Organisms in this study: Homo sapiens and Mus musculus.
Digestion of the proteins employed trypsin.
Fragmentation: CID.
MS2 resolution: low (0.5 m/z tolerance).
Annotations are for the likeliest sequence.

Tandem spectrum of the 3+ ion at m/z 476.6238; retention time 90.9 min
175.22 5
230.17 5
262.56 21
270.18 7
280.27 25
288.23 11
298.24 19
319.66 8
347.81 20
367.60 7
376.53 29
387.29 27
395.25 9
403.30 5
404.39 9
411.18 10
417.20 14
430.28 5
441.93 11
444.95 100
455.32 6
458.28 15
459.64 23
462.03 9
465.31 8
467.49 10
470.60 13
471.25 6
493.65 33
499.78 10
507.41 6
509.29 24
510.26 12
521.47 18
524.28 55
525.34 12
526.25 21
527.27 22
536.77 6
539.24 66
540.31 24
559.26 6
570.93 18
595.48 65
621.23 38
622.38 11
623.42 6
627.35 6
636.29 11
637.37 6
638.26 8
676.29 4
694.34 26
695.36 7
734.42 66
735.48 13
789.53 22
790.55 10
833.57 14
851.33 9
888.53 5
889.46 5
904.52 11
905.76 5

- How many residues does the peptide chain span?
  Residues: 10.

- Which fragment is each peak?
  175.22 y1; 288.23 y2; 298.24 y5++; 347.81 y6++; 387.29 y3; 404.39 y7++; 417.20 b5++; 430.28 a2; 458.28 b2; 521.47 b7++; 524.28 y4; 525.34 y4 isotope; 570.93 b8++; 595.48 y5; 621.23 b3; 622.38 b3 isotope; 627.35 b9++; 694.34 y6; 695.36 y6 isotope; 734.42 b4; 735.48 b4 isotope; 833.57 b5; 904.52 b6

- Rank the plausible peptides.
  [TMT6plex]-DLYIVAHVIR [99%]

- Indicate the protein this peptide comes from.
  Dedicator of cytokinesis protein 3 (DOCK3, Q8IZD9, Homo sapiens), residues 286 to 295; it is shared, with other genes numbering 1.